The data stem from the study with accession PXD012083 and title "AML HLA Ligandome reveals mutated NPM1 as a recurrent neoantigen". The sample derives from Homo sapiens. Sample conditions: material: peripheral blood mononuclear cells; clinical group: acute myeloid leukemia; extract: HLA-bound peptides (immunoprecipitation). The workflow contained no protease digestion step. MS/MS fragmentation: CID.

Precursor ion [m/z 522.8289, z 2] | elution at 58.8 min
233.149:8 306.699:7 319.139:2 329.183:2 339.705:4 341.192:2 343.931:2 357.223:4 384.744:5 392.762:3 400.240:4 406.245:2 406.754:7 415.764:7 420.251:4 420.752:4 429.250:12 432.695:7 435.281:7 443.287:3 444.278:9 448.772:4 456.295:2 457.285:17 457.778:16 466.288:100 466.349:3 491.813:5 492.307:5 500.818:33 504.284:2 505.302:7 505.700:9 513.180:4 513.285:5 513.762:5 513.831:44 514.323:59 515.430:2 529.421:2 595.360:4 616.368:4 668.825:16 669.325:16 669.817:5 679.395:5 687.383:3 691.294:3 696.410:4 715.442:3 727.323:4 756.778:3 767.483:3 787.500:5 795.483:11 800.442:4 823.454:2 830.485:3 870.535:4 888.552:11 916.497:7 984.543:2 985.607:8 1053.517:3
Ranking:
1. RTVVRTVTL: 0.99
Elemental formula: C45H85N15O13
Calculated monoisotopic mass: 1043.6451 Da
Precursor mass error: -1.8 ppm
Matched intensity: 34%
Observed mass: 1043.643 Da
Annotation: 233.149 -> y2; 306.699 -> b5^2; 357.223 -> b3; 406.754 -> b7^2; 448.772 -> b8-17^2; 456.295 -> b4; 457.285 -> b8^2; 513.831 -> precursor-18^2; 514.323 -> precursor-17^2; 595.360 -> b5-17; 696.410 -> b6-17; 787.500 -> y7; 795.483 -> b7-17; 870.535 -> y8-18; 888.552 -> y8